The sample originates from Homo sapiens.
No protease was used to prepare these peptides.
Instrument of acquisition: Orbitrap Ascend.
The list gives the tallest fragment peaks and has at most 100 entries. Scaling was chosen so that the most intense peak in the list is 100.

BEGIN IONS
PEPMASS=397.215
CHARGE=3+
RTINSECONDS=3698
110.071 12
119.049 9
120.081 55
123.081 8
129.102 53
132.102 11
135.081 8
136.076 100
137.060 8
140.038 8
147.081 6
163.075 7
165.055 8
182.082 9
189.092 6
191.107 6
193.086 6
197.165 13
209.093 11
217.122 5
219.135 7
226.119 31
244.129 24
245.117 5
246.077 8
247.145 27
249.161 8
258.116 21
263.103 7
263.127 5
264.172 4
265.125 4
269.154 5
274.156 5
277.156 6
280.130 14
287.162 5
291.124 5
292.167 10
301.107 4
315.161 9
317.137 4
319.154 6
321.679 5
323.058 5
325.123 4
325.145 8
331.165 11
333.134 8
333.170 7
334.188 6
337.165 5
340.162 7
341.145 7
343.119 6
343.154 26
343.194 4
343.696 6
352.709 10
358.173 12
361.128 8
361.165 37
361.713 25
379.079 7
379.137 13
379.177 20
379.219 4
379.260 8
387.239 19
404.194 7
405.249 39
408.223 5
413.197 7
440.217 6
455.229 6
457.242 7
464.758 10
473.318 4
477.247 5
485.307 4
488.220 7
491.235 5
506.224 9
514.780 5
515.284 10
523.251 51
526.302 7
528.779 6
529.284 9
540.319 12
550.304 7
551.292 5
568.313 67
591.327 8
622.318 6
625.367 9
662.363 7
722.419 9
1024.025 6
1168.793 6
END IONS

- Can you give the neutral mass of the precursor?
  1188.623 Da, obtained as 3 × (m/z − 1.00728).

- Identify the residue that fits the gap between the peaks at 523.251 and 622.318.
  The step is 99.067; valine (V) has residue mass 99.068 and matches it.

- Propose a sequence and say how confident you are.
  1) KYLYVDKNF [99%]

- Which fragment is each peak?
  - 120.081: imm. F
- 136.076: imm. Y
- 263.103: y2-NH3+
- 264.172: a2+
- 274.156: b2-H2O+
- 280.130: y2+
- 292.167: b2+
- 358.173: DKN internal
- 387.239: b3-H2O+
- 405.249: b3+
- 408.223: y3+
- 440.217: YLY internal
- 457.242: VDKN internal
- 506.224: y4-NH3+
- 523.251: y4+
- 540.319: a4+
- 550.304: b4-H2O+
- 551.292: b4-NH3+
- 568.313: b4+
- 622.318: y5+

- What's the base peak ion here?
  The peak at m/z 136.076 comes from imm. Y, that is, the immonium ion of tyrosine.